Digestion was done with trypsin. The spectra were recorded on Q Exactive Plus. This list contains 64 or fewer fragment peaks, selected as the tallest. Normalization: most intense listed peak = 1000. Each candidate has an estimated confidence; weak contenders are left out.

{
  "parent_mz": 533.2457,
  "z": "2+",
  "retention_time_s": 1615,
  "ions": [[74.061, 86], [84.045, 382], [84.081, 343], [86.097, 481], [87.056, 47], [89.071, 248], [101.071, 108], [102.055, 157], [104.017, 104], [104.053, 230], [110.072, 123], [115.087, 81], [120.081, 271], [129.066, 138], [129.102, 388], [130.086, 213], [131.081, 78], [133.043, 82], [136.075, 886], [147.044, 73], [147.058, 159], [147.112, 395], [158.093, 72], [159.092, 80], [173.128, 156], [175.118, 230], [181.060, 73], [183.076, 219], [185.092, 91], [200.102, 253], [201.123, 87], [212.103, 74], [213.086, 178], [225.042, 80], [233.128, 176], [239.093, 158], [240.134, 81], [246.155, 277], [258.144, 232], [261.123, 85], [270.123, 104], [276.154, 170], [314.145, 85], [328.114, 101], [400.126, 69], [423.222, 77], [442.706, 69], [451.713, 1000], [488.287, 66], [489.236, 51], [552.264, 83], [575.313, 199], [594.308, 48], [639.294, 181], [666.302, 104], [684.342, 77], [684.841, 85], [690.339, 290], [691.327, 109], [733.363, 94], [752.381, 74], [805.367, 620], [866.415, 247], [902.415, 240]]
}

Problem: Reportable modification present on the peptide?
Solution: No reportable modification.

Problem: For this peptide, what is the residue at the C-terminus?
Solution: That is arginine (R).

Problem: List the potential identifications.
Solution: YPDDSLEAR
Chance of being right: 99%

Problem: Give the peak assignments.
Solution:
y8(2+)	451.713
imm Y	136.075
y7	805.367
imm L/I	86.097
imm E-H2O	84.045
y6	690.339
y2	246.155
y8	902.415
y1	175.118
y5	575.313
a2	233.128
imm E	102.055
int PDD	328.114
b2	261.123
y1-NH3	158.093
y8-H2O(2+)	442.706
y4	488.287

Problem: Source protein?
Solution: Inner membrane complex protein IMC2A (TGGT1_228170, S7UX86), residues 1011 to 1019.

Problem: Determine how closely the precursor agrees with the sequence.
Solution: Calculation gives m/z 533.2460, hence an error of -0.6 ppm.

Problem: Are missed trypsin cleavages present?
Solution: Zero missed sites.

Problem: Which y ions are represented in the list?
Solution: y1, y2, y4, y5, y6, y7 and y8.